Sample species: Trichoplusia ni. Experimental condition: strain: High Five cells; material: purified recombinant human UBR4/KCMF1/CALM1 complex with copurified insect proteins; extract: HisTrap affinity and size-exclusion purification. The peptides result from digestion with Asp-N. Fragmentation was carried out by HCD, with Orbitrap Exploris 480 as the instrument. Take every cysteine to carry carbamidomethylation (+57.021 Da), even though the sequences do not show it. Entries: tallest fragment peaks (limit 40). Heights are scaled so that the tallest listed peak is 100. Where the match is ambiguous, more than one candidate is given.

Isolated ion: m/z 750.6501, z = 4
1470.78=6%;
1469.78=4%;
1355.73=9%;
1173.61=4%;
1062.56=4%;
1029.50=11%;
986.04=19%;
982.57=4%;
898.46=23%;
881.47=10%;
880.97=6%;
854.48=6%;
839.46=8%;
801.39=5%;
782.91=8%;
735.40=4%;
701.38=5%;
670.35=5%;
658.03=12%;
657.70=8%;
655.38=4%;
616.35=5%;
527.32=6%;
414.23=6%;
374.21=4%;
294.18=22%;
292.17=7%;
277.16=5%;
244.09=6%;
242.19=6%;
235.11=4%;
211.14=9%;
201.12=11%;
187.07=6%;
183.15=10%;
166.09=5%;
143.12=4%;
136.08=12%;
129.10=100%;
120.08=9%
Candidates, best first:
1. DLKGIQGEGMPLYKNPFEKGNLYIKF: probable, 90%
Mods: none
Elemental formula: C140H215N33O38S
Calculated monoisotopic mass: 2998.5627 Da
Precursor error: +2.9 ppm
Share of listed intensity explained: 63%
Bond coverage: 12 of 25
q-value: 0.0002
Source protein: DnaJ homolog subfamily A member 2-like (LOC113501015, A0A7E5WAV9)
Protein positions: 302-327
Observed mass: 2998.571 Da
Stretches of unproven order: D1-G4, G7-G9, P11-L12, Y13-K14, P16-E18, G20-I24
Ion assignments: b9 = 898.46; y2 = 294.18; y16++ = 986.04; imm Y = 136.08; y16+++ 13C = 658.03; b10 = 1029.50; a2 = 201.12; internal-PL-CO = 183.15; y14++ 13C = 881.47; y11 = 1355.73; imm F = 120.08; internal-PL = 211.14; y16+++ = 657.70; internal-YK = 292.17; y7 = 854.48; internal-GE = 187.07; b5 = 527.32; internal-LK = 242.19; y14++ = 880.97; b4 = 414.23; internal-GEG = 244.09; y12 13C = 1470.78; y17+++ = 701.38; y2-NH3 = 277.16; y1 = 166.09; y8 = 982.57; b6 = 655.38; y12 = 1469.78; y12++ = 735.40; internal-PLY = 374.21